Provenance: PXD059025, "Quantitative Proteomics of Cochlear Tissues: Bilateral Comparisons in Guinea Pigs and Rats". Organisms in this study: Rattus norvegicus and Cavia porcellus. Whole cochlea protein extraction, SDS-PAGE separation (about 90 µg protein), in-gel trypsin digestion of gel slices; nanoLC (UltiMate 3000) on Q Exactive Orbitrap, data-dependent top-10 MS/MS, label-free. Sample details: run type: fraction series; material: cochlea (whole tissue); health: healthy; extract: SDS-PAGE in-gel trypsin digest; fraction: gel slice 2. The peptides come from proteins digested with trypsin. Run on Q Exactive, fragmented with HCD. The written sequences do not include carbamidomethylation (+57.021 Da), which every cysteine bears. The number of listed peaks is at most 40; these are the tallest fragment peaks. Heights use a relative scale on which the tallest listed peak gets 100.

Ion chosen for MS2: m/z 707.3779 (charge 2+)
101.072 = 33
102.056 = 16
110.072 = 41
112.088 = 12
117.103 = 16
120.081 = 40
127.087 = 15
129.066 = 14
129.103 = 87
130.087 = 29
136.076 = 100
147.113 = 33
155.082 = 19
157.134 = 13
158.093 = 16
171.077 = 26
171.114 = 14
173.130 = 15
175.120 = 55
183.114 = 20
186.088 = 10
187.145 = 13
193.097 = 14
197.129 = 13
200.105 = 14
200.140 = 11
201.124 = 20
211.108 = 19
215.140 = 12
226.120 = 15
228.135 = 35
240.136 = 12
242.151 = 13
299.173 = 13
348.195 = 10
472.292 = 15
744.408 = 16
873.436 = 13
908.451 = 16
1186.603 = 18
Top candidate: VQAELEAQELQR [0.90]
Modifications: none; Molecular formula: C59H100N18O22; Error: +10.8 ppm; Matched intensity: 28%; Bonds covered: 5 of 11; Observed mass: 1412.741 Da; Order taken from the database: V1-Q2, E4-L5, A7-Q11
Labelled peaks:
175.120: y1+
228.135: b2+
101.072: immonium Q
211.108: b2-NH3+
1186.603: y10+
158.093: y1-NH3+
744.408: y6+
102.056: immonium E
299.173: b3+
873.436: y7+
112.088: immonium R-NH3
200.140: a2+